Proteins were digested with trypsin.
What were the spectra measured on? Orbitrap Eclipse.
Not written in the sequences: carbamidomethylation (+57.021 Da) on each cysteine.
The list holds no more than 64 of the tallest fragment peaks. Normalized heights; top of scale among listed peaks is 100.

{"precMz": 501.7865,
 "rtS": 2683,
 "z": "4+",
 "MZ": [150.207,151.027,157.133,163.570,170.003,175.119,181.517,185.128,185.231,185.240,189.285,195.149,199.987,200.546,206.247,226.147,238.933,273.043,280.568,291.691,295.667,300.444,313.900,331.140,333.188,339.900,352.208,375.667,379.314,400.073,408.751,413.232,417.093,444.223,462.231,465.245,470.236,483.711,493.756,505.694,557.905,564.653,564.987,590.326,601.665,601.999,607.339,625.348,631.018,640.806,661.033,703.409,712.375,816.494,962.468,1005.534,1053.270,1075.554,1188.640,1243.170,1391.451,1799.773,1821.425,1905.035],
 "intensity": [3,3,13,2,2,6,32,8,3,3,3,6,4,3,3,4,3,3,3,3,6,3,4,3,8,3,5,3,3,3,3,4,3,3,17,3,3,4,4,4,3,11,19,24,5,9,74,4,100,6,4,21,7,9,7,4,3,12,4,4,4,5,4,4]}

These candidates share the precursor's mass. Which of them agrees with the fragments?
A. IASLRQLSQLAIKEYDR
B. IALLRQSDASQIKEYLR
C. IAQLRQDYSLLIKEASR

C, peptide IAQLRQDYSLLIKEASR. How many b and y ions match? 4 for A, 4 for B and 17 for C.

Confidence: almost certain, 99%
Ion assignments: 175.119 [y(1)], 333.188 [y(3)], 462.231 [y(4)], 590.326 [y(5)], 295.667 [y(5) 2+], 703.409 [y(6)], 352.208 [y(6) 2+], 816.494 [y(7)], 408.751 [y(7) 2+], 564.653 [y(14) 3+], 607.339 [y(15) 3+], 631.018 [y(16) 3+], 185.128 [b(2)], 291.691 [b(5) 2+], 413.232 [b(7) 2+], 1075.554 [b(9)], 1188.640 [b(10)], 444.223 [y(4)-H2O], 157.133 [a(2)], 564.987 [y(14) 3+ M+1]